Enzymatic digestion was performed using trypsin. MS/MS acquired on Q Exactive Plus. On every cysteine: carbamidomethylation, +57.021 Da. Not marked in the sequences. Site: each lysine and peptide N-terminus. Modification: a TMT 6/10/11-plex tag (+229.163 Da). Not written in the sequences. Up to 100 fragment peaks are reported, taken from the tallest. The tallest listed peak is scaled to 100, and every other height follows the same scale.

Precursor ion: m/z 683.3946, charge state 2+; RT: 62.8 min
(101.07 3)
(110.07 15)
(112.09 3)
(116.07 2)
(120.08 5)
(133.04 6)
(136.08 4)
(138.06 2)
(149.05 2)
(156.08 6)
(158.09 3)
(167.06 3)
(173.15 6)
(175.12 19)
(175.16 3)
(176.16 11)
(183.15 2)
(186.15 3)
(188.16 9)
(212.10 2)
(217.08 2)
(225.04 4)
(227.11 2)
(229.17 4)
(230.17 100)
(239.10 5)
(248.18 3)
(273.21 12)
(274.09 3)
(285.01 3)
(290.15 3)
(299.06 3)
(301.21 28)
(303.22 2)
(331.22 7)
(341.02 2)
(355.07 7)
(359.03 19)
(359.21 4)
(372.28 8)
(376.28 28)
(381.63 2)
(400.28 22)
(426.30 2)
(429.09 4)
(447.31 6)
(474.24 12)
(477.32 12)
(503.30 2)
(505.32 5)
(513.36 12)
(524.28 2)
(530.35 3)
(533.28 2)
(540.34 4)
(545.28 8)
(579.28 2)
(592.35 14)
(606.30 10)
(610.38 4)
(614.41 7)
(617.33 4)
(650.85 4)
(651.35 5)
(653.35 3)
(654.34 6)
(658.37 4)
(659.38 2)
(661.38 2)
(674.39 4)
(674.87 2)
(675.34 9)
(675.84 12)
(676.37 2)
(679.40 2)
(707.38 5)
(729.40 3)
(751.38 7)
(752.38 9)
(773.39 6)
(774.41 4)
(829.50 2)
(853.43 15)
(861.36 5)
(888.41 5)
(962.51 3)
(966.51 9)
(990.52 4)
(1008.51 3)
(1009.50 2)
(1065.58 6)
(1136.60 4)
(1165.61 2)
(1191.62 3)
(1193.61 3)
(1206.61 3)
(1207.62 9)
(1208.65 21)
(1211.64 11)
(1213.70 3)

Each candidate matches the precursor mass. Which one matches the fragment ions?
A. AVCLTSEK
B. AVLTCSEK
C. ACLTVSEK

B: AVLTCSEK. b and y ions that find a matching peak: 9 for A, 12 for B and 7 for C.

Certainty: high, 99%
Ions assigned: 376.28 -> y1; 505.32 -> y2; 592.35 -> y3; 752.38 -> y4; 853.43 -> y5; 966.51 -> y6; 1065.58 -> y7; 301.21 -> b1; 400.28 -> b2; 513.36 -> b3; 614.41 -> b4; 990.52 -> b7; 273.21 -> a1; 372.28 -> a2; 962.51 -> a7; 674.39 -> precursor-H2O^2; 474.24 -> int. VLTC; 133.04 -> imm(C(cam)); 230.17 -> intact tag